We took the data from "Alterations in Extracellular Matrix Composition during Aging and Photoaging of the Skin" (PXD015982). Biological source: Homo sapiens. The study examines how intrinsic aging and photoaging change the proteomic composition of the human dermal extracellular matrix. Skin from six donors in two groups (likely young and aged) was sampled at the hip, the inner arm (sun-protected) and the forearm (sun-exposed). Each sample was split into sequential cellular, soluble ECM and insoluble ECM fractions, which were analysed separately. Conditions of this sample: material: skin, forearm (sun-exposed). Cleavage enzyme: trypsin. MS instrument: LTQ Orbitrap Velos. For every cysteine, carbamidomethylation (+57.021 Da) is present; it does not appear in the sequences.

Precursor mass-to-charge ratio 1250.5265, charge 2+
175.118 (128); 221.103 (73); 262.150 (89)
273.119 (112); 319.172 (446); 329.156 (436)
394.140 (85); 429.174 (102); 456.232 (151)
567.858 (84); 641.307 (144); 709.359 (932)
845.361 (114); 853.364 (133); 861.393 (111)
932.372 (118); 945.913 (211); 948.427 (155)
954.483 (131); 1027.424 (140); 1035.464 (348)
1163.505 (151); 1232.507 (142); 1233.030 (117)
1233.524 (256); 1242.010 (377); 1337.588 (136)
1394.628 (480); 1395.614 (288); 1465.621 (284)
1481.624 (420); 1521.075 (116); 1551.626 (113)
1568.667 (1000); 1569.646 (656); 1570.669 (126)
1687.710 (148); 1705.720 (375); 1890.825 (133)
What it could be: {"SGQSSYGQHSSGSSQSSGYGQHGSR": "99%"}
PTMs: none | Calculated mass: 2499.0395 Da | Precursor error: -0.4 ppm | Matched intensity: 67% | Measured neutral mass: 2499.038 Da
Ions assigned:
175.118  y1+
262.150  y2+
273.119  b3+
319.172  y3+
429.174  b5-H2O+
456.232  y4+
641.307  y6+
853.364  y17++
861.393  y8+
932.372  b9+
945.913  y19++
948.427  y9+
1027.424  y20++
1035.464  y10+
1163.505  y11+
1232.507  b13-H2O+
1233.524  y12-NH3+
1242.010  parent-NH3++
1337.588  y13+
1394.628  y14+
1465.621  b15+
1481.624  y15+
1551.626  y16-NH3+
1568.667  y16+
1687.710  y17-H2O+
1705.720  y17+
1890.825  y19+